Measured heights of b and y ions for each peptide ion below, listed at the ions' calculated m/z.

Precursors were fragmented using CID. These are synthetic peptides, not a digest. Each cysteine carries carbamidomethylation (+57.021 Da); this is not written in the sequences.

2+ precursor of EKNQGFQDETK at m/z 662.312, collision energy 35
(248.160, 43) <y2> | (372.188, 14) <b3> | (377.203, 29) <y3> | (416.701, 29) <b7²⁺> |
(492.230, 71) <y4> | (533.744, 29) <y9²⁺> | (589.260, 29) <b10²⁺> | (597.791, 86) <y10²⁺> |
(620.289, 71) <y5> | (767.357, 14) <y6> | (824.378, 100) <y7> | (947.422, 29) <b8> |
(952.437, 29) <y8> | (1066.480, 100) <y9> | (1076.464, 14) <b9> | (1177.512, 29) <b10>

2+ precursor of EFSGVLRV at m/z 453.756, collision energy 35
(274.187, 28) <y2> | (277.118, 5) <b2> | (315.700, 14) <y6²⁺> | (364.150, 1) <b3> |
(387.271, 100) <y3> | (389.235, 1) <y7²⁺> | (395.216, 5) <b7²⁺> | (486.340, 8) <y4> |
(520.240, 3) <b5> | (543.361, 11) <y5> | (630.393, 18) <y6> | (789.425, 2) <b7>

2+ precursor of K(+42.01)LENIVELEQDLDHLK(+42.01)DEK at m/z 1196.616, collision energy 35
(391.182, 7) <y3> | (413.239, 13) <b3> | (527.282, 12) <b4> | (561.288, 33) <y4> |
(577.788, 1) <y9²⁺> | (619.835, 2) <b10²⁺> | (640.366, 37) <b5> | (641.817, 7) <y10²⁺> |
(674.372, 24) <y5> | (706.339, 3) <y11²⁺> | (739.435, 25) <b6> | (762.881, 2) <y12²⁺> |
(791.404, 1) <b13²⁺> | (811.431, 85) <y6> | (827.402, 6) <y13²⁺> | (868.477, 28) <b7> |
(876.936, 3) <y14²⁺> | (916.475, 5) <b15²⁺> | (926.458, 42) <y7> | (933.478, 8) <y15²⁺> |
(981.562, 39) <b8> | (990.500, 51) <y16²⁺> | (1001.528, 5) <b16²⁺> | (1039.542, 62) <y8> |
(1055.021, 42) <y17²⁺> | (1059.042, 34) <b17²⁺> | (1110.604, 26) <b9> | (1111.563, 34) <y18²⁺> |
(1123.563, 14) <b18²⁺> | (1154.569, 51) <y9> | (1238.663, 7) <b10> | (1282.627, 46) <y10> |
(1353.690, 19) <b11> | (1411.670, 96) <y11> | (1466.774, 9) <b12> | (1524.754, 93) <y12> |
(1581.801, 20) <b13> | (1653.797, 100) <y13> | (1718.859, 25) <b14> | (1752.865, 84) <y14> |
(1831.944, 35) <b15> | (1865.949, 11) <y15> | (1979.992, 8) <y16>

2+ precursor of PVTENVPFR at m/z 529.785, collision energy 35
(175.119, 4) <y1> | (197.128, 14) <b2> | (298.176, 5) <b3> | (316.679, 1) <y5²⁺> |
(322.187, 2) <y2> | (381.201, 1) <y6²⁺> | (419.240, 42) <y3> | (427.219, 7) <b4> |
(431.725, 2) <y7²⁺> | (481.259, 2) <y8²⁺> | (518.309, 9) <y4> | (541.262, 3) <b5> |
(632.352, 18) <y5> | (640.330, 15) <b6> | (761.394, 13) <y6> | (862.442, 100) <y7> |
(884.451, 2) <b8> | (961.510, 7) <y8>

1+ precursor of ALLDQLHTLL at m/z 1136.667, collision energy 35
(483.293, 11) <y4> | (541.298, 2) <b5> | (596.377, 3) <y5> | (654.382, 4) <b6> |
(724.435, 4) <y6> | (791.441, 34) <b7> | (839.462, 3) <y7> | (892.489, 67) <b8> |
(952.546, 3) <y8> | (1005.573, 100) <b9>

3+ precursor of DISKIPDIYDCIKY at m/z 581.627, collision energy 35
(182.081, 12) <y1> | (229.118, 12) <b2> | (279.168, 1) <b5²⁺> | (310.176, 7) <y2> |
(349.663, 1) <y5²⁺> | (423.260, 3) <y3> | (444.245, 4) <b4> | (487.736, 4) <y7²⁺> |
(523.282, 4) <b9²⁺> | (557.329, 12) <b5> | (583.291, 3) <y4> | (593.776, 6) <y9²⁺> |
(650.318, 4) <y10²⁺> | (654.382, 4) <b6> | (660.811, 3) <b11²⁺> | (698.318, 34) <y5> |
(714.366, 3) <y11²⁺> | (757.882, 100) <y12²⁺> | (769.409, 19) <b7> | (781.400, 76) <b13²⁺> |
(861.381, 24) <y6> | (882.493, 30) <b8> | (1045.556, 3) <b9> | (1186.545, 1) <y9> |
(1433.698, 10) <b12>

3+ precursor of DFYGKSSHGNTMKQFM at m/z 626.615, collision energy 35
(263.103, 13) <b2> | (297.127, 10) <y2> | (425.185, 3) <y3> | (426.166, 4) <b3> |
(461.706, 7) <b8²⁺> | (478.720, 2) <y8²⁺> | (483.187, 3) <b4> | (490.217, 7) <b9²⁺> |
(547.250, 13) <y9²⁺> | (553.280, 6) <y4> | (590.766, 4) <y10²⁺> | (597.762, 4) <b11²⁺> |
(611.282, 6) <b5> | (634.282, 4) <y11²⁺> | (663.283, 7) <b12²⁺> | (684.321, 7) <y5> |
(698.314, 7) <b6> | (727.330, 73) <b13²⁺> | (785.346, 10) <b7> | (791.359, 30) <b14²⁺> |
(808.371, 100) <y14²⁺> | (864.894, 30) <b15²⁺> | (881.906, 2) <y15²⁺> | (899.411, 5) <y7> |
(922.405, 3) <b8> | (956.433, 13) <y8> | (1325.558, 1) <b12>

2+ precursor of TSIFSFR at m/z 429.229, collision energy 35
(189.087, 28) <b2> | (302.171, 11) <b3> | (322.187, 5) <y2> | (335.190, 27) <y5²⁺> |
(378.706, 1) <y6²⁺> | (409.219, 27) <y3> | (449.239, 6) <b4> | (556.288, 100) <y4> |
(669.372, 77) <y5> | (683.340, 2) <b6> | (756.404, 3) <y6>